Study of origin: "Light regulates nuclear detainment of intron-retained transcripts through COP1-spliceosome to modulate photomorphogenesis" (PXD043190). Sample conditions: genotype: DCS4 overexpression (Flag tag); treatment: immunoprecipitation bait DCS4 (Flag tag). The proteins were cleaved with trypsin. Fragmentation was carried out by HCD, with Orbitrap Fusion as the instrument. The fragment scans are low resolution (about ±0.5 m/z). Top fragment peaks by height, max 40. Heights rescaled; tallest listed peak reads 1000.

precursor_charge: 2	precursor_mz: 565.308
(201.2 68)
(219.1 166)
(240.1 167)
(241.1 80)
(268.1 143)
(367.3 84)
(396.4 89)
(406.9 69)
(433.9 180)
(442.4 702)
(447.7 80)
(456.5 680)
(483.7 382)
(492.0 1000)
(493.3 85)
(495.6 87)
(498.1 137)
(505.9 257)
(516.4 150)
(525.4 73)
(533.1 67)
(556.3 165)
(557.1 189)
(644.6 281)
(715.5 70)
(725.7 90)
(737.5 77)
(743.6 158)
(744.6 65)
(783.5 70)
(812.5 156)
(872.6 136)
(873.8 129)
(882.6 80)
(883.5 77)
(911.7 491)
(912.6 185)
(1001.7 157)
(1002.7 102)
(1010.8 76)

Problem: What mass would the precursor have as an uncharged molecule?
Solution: It is 1128.601 Da, since (m/z − 1.00728) × 2 gives that value.

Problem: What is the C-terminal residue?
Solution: T (threonine).

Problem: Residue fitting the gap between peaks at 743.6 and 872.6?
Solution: The difference is 129.0, which corresponds to glutamate (E), residue mass 129.0.

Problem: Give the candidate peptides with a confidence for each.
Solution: KEEEKPAVVT
Est. probability: 0.99

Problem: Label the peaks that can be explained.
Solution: 456.5 is b8++, 911.7 is b8+, 505.9 is b9++, 912.6 is b8+ iso1, 240.1 is b2-H2O+, 219.1 is y2+, 556.3 is p-H2O++, 743.6 is y7+, 1001.7 is y9+, 812.5 is b7+, 516.4 is b4+, 872.6 is y8+, 1002.7 is y9+ iso1, 1010.8 is b9+, 406.9 is b7++, 201.2 is y2-H2O+, 744.6 is y7+ iso1

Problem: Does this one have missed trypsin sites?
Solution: 1 missed: after K1.

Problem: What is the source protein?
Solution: Patellin-2 (PATL2, Q56ZI2), residues 302 to 311 (not unique: other genes encoding it, 3).

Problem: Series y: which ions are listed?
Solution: y2, y7, y8 and y9.

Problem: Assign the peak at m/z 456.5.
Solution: m/z 456.5 is b8++: the first 8 residues (KEEEKPAV), charge 2+.